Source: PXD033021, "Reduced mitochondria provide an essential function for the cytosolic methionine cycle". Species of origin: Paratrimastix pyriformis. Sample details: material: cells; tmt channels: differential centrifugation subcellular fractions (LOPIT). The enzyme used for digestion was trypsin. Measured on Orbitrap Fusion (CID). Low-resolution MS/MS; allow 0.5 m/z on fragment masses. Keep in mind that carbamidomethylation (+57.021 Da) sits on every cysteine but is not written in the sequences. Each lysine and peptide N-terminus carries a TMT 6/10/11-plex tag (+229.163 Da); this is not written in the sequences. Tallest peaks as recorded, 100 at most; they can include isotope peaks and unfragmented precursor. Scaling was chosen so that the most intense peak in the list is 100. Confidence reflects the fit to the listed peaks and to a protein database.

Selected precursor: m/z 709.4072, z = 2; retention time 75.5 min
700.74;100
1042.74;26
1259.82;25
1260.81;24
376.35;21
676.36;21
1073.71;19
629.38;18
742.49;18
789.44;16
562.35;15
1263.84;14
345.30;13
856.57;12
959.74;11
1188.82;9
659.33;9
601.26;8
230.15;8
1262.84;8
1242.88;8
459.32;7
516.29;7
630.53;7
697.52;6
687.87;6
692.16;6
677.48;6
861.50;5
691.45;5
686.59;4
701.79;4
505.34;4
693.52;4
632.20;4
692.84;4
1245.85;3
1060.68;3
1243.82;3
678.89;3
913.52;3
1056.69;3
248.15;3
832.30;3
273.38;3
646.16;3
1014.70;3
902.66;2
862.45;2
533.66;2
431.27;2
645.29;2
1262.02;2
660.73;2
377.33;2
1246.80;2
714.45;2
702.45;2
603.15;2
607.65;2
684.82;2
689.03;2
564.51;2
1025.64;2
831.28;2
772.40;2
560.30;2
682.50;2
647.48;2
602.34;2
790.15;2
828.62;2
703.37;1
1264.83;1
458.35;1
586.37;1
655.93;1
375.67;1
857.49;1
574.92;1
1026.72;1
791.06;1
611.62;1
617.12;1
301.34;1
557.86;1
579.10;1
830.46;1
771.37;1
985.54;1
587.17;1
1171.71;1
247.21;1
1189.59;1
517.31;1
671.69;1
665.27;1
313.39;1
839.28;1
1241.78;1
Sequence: DNGLLNGEK
Chance of being right: 0.99
Chemical formula: C55[13C]8H106N14[15N]2O20 | Theoretical neutral mass: 1416.7978 Da | Explained intensity: 58% | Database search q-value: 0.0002 | Protein match: Hemolysin-iii channel protein (PAPYR_116, A0ABQ8UYP5) | Location: 44-52 | Taxon: Paratrimastix pyriformis | Order not shown by the fragments: none
Assigned peaks:
mz,ion
345.30,b1
376.35,y1
377.33,y1 13C
431.27,a2
459.32,b2
505.34,y2
516.29,b3
517.31,b3 13C
562.35,y3
629.38,b4
630.53,b4 13C
659.33,y4-NH3
676.36,y4
677.48,y4 13C
700.74,parent-H2O++
742.49,b5
789.44,y5
856.57,b6
857.49,b6 13C
902.66,y6
913.52,b7
959.74,y7
1014.70,a8
1042.74,b8
1056.69,y8-NH3
1073.71,y8